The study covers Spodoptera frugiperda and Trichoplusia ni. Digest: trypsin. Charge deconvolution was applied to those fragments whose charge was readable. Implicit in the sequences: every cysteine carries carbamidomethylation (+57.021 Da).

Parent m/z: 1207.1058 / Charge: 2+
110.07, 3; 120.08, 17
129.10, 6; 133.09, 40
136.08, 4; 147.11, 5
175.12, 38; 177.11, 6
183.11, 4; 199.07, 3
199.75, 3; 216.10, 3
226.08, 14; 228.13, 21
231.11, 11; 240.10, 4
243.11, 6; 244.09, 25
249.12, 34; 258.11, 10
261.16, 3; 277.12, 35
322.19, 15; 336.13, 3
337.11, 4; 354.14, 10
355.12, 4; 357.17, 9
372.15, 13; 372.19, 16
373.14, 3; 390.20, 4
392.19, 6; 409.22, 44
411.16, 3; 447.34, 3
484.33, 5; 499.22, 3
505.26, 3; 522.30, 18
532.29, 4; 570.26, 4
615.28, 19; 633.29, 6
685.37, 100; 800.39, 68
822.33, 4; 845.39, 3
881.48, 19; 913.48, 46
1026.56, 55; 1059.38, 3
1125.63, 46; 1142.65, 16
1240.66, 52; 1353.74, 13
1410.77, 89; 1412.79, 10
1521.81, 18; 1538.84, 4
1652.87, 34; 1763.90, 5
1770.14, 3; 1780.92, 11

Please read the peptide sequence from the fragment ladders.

Precursor m/z = 1207.1058, charge = 2+, neutral mass = 2412.197 Da.

y series, C-terminal end first, starting from the mass of water plus a proton (19.018):
y1 175.12: +156.10 = R
y2 322.19: +147.07 = F
y3 409.22: +87.03 = S
y4 522.30: +113.08 = L/I
y5 685.37: +163.07 = Y
y6 800.39: +115.02 = D
y7 913.48: +113.09 = L/I
y8 1026.56: +113.08 = L/I
y9 1125.63: +99.07 = V
y10 1240.66: +115.03 = D
y11 1353.74: +113.08 = L/I
y12 1410.77: +57.03 = G
y14 1652.87: +242.10 = a gap, perhaps N + Q
y15 1780.92: +128.05 = Q
From the last y ion to the whole peptide (MH+): 632.28 = unidentified residues

Beginning at a proton (1.007), read the b ions from the N-terminus:
b2 277.12: +276.11 = a gap, perhaps E + F
b3 390.20: +113.08 = L/I
b5 633.29: +243.09 = a gap, perhaps D + Q, or E + N, or G + W

Together the steps give [276.11]L[243.09]Q[242.10]GLDVLLDYLSFR, with each open stretch written as its mass. Mass does not tell L from I, so L stands for either.

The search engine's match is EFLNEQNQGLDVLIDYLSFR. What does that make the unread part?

276.11 Da is EF, whose residues add up to 276.111.
243.09 Da is NE, whose residues add up to 243.086.
242.10 Da is NQ, whose residues add up to 242.102.
Total: 2412.196 Da calculated, 2412.197 Da from the precursor.

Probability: 99%
Explained peaks:
immonium F 120.08
immonium Y 136.08
y1 175.12
internal NE-CO 216.10
internal NE-H2O 226.08
internal LN 228.13
internal EQ-H2O 240.10
internal QN 243.11
internal NE 244.09
a2 249.12
internal EQ 258.11
internal FL 261.16
b2 277.12
y2 322.19
internal NEQ-H2O 354.14
internal LNE 357.17
internal NEQ 372.15
b3-H2O 372.19
b3 390.20
y3-NH3 392.19
y3 409.22
internal LIDY 505.26
y4 522.30
b5-H2O 615.28
b5 633.29
y5 685.37
y6 800.39
y7 913.48
y8 1026.56
y9 1125.63
y10 1240.66
y11 1353.74
y12 1410.77
y13-NH3 1521.81
y14 1652.87
y15-NH3 1763.90
y15 1780.92